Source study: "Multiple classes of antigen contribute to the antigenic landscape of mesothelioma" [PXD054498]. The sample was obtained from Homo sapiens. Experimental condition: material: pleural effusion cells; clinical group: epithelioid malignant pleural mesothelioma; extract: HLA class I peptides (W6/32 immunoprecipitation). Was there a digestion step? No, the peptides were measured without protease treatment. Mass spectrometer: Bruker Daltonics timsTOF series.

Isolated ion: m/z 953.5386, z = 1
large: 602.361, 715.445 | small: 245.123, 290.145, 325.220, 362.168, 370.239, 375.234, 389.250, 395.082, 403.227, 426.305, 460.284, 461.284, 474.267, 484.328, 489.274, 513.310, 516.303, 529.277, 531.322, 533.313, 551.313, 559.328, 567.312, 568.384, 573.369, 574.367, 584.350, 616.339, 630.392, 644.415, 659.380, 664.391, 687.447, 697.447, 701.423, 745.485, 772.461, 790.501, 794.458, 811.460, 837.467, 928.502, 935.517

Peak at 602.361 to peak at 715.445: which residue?
Gap: 113.084 | Match: leucine or isoleucine (L/I) | Residue mass: 113.084

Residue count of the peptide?
Residue count: 9.

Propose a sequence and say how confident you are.
- AAFLKAIGY, 99%

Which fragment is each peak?
551.313  y5
664.391  y6
811.460  y7
290.145  b3
403.227  b4
531.322  b5
602.361  b6
715.445  b7
772.461  b8
513.310  b5-H2O
584.350  b6-H2O
375.234  a4
574.367  a6
687.447  a7
935.517  parent-H2O
370.239  internal-KAIG
389.250  internal-FLK
426.305  internal-LKAI
460.284  internal-AFLK

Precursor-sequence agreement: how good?
The error is -7.2 ppm, given a calculated m/z of 953.5455.